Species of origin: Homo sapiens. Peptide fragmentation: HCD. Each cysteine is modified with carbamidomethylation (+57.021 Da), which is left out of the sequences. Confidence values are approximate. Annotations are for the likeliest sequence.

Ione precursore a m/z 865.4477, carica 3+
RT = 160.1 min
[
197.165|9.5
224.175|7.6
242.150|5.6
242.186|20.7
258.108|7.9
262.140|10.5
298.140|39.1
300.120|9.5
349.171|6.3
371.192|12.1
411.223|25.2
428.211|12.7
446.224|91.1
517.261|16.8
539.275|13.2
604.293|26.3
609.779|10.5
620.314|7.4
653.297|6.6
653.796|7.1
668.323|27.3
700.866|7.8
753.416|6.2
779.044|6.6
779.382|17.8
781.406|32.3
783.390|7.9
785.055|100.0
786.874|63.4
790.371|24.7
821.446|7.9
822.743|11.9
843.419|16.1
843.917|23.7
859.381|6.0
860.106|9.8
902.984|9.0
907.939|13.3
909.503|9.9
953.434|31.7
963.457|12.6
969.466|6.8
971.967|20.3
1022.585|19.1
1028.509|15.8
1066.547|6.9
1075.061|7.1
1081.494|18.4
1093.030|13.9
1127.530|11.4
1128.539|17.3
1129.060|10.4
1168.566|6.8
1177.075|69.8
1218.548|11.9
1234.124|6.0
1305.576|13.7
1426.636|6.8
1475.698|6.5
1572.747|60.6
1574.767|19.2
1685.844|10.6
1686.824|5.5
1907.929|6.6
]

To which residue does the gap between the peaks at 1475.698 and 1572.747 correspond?
Delta = 97.049; match: proline (P) (residue mass 97.053).

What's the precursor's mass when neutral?
The m/z less the proton mass (1.00728), all multiplied by 3, is 2593.321 Da.

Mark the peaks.
262.140 y2 | 349.171 y3 | 446.224 y4 | 517.261 y5 | 604.293 y6 | 790.371 y7 | 953.434 y8 | 1081.494 y9 | 1218.548 y10 | 609.779 y10^2 | 1305.576 y11 | 653.297 y11^2 | 1475.698 y13 | 1572.747 y14 | 786.874 y14^2 | 843.419 y15^2 | 907.939 y16^2 | 971.967 y17^2 | 1028.509 y18^2 | 1093.030 y19^2 | 1128.539 y20^2 | 1177.075 y21^2 | 785.055 y21^3 | 822.743 y22^3 | 242.186 b2 | 909.503 b8 | 1022.585 b9 | 821.446 b15^2 | 902.984 b16^2 | 1075.061 b19^2 | 428.211 y4-H2O | 963.457 y17-NH3^2 | 1168.566 y21-NH3^2 | 224.175 b2-H2O | 1066.547 b19-NH3^2 | 242.150 internal-LQ | 258.108 internal-QE | 298.140 internal-PAE | 300.120 internal-PSD | 371.192 internal-ELQ | 411.223 internal-LPAE | 620.314 internal-PGLSHQ | 668.323 internal-PAELQE | 653.796 y11^2 13C | 843.917 y15^2 13C

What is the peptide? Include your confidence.
#1 KLPAELQELPGLSHQYWSAPSDK: 0.99